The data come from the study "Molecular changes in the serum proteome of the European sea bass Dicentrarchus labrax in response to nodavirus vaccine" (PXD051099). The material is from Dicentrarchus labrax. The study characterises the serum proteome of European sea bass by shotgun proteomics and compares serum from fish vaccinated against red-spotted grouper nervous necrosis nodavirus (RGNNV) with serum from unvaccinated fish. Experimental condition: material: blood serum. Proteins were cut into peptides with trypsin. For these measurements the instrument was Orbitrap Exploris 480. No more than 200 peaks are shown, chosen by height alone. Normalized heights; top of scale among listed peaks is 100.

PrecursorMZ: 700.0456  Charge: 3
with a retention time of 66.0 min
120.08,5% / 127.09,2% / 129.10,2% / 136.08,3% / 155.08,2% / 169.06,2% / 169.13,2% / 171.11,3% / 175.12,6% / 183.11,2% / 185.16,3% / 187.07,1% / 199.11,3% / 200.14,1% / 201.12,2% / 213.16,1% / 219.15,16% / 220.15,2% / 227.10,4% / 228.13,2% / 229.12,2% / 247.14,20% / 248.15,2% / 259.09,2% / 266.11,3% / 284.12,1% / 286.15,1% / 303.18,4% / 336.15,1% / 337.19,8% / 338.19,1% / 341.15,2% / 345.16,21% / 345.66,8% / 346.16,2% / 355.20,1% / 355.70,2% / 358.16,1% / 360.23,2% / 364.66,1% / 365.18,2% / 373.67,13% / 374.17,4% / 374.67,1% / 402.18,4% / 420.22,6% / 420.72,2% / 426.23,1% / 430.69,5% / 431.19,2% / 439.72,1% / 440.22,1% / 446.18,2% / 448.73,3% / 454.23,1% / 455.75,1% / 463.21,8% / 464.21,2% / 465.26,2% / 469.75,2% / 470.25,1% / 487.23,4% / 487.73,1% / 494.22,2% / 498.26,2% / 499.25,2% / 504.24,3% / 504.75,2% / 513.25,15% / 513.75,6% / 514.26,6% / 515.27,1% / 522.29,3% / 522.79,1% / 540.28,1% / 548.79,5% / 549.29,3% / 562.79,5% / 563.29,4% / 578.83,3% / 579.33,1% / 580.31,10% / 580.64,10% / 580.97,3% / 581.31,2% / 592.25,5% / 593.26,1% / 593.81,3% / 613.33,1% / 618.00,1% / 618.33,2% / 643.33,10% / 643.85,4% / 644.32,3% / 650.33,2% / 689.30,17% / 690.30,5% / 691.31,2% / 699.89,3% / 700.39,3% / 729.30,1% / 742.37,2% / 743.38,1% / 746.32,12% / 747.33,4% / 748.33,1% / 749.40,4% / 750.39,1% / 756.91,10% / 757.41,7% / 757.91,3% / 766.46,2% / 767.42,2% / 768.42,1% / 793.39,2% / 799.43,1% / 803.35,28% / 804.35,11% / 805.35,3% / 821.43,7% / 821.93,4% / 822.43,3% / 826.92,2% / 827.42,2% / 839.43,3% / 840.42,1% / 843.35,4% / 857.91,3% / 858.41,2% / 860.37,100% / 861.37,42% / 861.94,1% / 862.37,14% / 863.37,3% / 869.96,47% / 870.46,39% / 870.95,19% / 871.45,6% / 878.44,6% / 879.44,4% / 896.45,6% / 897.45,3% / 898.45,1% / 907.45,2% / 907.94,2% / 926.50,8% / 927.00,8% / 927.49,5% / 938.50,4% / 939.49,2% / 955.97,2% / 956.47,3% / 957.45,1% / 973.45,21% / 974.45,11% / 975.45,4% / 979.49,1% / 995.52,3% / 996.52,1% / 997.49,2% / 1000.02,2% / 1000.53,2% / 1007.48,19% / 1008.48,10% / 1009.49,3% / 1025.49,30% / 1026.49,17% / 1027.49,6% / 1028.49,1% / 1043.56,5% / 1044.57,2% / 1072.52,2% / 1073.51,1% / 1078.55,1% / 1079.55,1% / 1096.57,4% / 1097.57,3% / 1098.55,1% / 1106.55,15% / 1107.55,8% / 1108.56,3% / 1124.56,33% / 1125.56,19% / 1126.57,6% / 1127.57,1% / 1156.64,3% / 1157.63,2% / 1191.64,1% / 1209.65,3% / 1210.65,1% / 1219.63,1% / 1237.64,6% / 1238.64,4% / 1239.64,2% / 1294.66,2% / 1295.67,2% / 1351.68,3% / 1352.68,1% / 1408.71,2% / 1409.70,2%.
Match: VFLPENIVC(cam)ARPQSLAQR (confidence 99%)
Modified residues: carbamidomethylation on C9
Molecular formula: C92H152N28O26S
Calculated monoisotopic mass: 2097.1153 Da
Mass error: -0.2 ppm
Share of listed intensity explained: 24%
Cleavages seen: 9 of 17
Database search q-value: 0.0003
Observed mass: 2097.115 Da
Order not shown by the fragments: N6-V8, C9-R11, P12-A16
Marked peaks:
- immonium F, 120.08
- y1, 175.12
- a2, 219.15
- a2 13C, 220.15
- b2, 247.14
- b2 13C, 248.15
- y2-NH3, 286.15
- y2, 303.18
- int. PEN, 341.15
- b3, 360.23
- int. LPEN, 454.23
- y15(3+), 580.31
- y15(3+) 13C, 580.64
- y10(2+), 593.81
- y16(3+), 618.00
- y16(3+) 13C, 618.33
- y13(2+), 756.91
- y13(2+) 13C, 757.41
- y13(2+) 13C2, 757.91
- y7, 799.43
- y14(2+), 821.43
- y14(2+) 13C, 821.93
- y14(2+) 13C2, 822.43
- y15(2+), 869.96
- y15(2+) 13C, 870.46
- y15(2+) 13C2, 870.95
- y15(2+) 13C3, 871.45
- y16(2+), 926.50
- y16(2+) 13C, 927.00
- y16(2+) 13C2, 927.49
- y17(2+), 1000.02
- y17(2+) 13C, 1000.53
Likely co-fragmented peptide: EGPVERVEEVIGGGPEC(cam)QR, 3+, precursor 699.67. Ions: b2 187.07, b3 284.12, y3 463.21, y4 592.25, y5 689.30, y6 746.32, y7 803.35, y8 860.37, b8 896.45, y9 973.45, b9 1025.49, y10 1072.52, b10 1124.56, b11 1237.64, b12 1294.66, b13 1351.68, b14 1408.71